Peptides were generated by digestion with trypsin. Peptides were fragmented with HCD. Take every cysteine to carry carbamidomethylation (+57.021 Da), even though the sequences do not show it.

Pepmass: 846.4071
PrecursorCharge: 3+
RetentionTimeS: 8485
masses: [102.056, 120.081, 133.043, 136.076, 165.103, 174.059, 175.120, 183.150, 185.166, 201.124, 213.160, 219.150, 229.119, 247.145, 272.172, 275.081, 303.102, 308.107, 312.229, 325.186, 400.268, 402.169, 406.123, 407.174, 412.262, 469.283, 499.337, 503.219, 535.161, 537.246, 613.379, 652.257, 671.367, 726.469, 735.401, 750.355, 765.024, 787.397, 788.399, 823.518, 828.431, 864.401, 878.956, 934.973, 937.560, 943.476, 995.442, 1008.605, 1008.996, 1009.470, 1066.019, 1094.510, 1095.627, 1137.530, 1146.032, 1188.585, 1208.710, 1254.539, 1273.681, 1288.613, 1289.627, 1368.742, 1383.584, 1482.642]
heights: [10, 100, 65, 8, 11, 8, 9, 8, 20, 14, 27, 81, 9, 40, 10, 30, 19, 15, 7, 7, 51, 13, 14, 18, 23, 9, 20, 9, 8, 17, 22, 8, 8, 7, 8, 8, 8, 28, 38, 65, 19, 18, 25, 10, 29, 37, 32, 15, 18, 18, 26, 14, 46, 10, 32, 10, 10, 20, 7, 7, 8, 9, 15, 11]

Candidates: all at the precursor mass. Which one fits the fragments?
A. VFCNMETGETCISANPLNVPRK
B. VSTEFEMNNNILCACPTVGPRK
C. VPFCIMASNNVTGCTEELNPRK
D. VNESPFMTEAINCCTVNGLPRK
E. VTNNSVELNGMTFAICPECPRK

VFCNMETGETCISANPLNVPRK, listed as A. b and y ion matches: 22 for A, 1 for B, 1 for C, 1 for D and 2 for E.

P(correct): 0.99
Annotation:
| m/z | ion |
|---|---|
| 102.056 | imm(E) |
| 120.081 | imm(F) |
| 133.043 | imm(C(cam)) |
| 201.124 | internal IS |
| 219.150 | a2 |
| 247.145 | b2 |
| 275.081 | internal CN |
| 308.107 | internal FC |
| 325.186 | internal NPL |
| 400.268 | y3 |
| 406.123 | internal CNM |
| 407.174 | b3 |
| 412.262 | y7²⁺ |
| 469.283 | y8²⁺ |
| 499.337 | y4 |
| 535.161 | internal CNME |
| 613.379 | y5 |
| 652.257 | b5 |
| 726.469 | y6 |
| 735.401 | y13²⁺ |
| 823.518 | y7 |
| 828.431 | y15²⁺ |
| 878.956 | y16²⁺ |
| 937.560 | y8 |
| 943.476 | y17²⁺ |
| 1008.605 | y9 |
| 1008.996 | y18²⁺ |
| 1066.019 | y19²⁺ |
| 1095.627 | y10 |
| 1137.530 | y20-NH3²⁺ |
| 1146.032 | y20²⁺ |
| 1208.710 | y11 |
| 1368.742 | y12 |